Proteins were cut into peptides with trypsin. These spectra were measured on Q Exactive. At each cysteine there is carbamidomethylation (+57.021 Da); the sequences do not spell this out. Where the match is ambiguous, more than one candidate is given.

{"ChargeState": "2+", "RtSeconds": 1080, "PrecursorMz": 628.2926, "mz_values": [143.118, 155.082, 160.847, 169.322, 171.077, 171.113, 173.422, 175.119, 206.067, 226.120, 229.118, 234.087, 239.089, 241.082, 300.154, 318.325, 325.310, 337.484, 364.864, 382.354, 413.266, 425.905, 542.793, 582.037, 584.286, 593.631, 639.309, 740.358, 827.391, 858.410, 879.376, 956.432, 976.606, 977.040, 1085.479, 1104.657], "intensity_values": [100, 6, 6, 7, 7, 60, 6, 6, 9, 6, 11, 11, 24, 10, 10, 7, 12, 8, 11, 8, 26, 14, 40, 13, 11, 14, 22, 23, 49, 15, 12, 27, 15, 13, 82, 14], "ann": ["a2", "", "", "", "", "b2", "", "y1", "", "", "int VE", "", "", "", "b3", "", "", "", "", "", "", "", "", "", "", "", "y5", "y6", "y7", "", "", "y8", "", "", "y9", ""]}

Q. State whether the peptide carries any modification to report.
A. Yes (deamidation on Q9).

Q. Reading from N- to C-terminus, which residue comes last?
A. R, arginine.

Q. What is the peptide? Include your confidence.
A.
#1 AVEESTAYQ[Deamidated]TR | 0.90

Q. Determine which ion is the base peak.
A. m/z: 143.118 | Ion: a2 | Description: the first 2 residues (AV), charge 1+, minus CO

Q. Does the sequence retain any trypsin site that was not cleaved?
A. No, none.

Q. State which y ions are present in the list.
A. y1, y5, y6, y7, y8 and y9.

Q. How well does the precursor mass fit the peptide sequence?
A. The calculated m/z comes out at 628.2937, for an error of -1.7 ppm.